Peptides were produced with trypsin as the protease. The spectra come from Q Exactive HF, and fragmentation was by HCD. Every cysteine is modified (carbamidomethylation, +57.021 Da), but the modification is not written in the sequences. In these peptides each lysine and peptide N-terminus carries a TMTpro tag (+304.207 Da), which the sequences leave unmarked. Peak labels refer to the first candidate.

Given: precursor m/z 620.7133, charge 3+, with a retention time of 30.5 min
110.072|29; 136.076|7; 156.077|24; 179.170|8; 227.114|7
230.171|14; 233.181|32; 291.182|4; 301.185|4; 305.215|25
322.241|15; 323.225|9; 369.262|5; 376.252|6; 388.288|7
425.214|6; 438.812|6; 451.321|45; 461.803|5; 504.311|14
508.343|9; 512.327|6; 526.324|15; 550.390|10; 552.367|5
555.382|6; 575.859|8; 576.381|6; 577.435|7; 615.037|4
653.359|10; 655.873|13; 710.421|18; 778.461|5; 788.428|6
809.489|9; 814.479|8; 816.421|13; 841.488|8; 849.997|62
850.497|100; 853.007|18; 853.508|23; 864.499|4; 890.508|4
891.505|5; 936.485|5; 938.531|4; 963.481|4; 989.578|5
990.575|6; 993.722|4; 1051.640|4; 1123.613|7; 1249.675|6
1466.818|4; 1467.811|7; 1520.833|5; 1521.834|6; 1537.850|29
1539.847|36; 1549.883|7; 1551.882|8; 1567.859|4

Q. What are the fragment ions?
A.
  451.321 y1 +K
  550.390 y2 +V
  710.421 y3 +C
  809.489 y4 +V
  938.531 y5 +E
  1123.613 y7 +GQ
  369.262 b1++ +K
  461.803 b3++ +GQ
  1051.640 b4 +E
  526.324 b4++
  575.859 b5++ +V
  655.873 b6++ +C
  615.037 precursor-NH3+++
  305.215 whole tag

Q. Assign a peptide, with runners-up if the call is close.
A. {"KGQEVCVK": 0.99}

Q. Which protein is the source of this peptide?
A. Eukaryotic translation initiation factor 5B (EIF5B, O60841), residues 1153 to 1160.